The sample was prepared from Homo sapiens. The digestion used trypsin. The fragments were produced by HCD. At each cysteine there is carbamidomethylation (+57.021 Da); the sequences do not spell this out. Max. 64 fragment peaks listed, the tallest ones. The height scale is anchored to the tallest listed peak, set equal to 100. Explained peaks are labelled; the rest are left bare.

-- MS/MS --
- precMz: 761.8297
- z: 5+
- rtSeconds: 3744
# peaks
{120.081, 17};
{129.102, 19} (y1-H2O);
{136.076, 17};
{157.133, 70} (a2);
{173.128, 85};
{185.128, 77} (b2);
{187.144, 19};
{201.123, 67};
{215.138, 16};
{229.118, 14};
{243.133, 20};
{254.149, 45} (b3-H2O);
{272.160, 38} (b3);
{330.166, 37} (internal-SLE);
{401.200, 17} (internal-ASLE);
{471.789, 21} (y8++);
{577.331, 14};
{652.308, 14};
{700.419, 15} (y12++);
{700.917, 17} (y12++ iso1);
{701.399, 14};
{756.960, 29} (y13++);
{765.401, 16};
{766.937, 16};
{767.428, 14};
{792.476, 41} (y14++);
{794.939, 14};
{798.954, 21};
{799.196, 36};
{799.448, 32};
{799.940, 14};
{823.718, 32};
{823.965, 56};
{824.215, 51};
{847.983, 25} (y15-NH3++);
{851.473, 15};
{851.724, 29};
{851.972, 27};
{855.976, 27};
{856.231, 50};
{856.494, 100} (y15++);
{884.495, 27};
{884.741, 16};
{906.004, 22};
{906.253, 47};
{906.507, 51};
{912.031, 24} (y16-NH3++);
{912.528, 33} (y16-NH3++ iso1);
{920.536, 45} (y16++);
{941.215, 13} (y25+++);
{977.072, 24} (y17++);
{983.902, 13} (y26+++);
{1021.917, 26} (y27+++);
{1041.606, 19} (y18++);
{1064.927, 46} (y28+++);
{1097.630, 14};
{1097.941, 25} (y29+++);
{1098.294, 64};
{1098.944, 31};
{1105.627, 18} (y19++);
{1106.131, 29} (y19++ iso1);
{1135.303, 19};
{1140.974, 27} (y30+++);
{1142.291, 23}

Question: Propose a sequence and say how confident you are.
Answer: IASLEVENQSLRGVVQELQQAISKLEARLNVLEK
Chance of being right: 99%
Competing matches: -

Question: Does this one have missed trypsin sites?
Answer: No cut occurred after R12, K24 and R28, so the count is 3.

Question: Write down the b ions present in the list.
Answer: b2 and b3.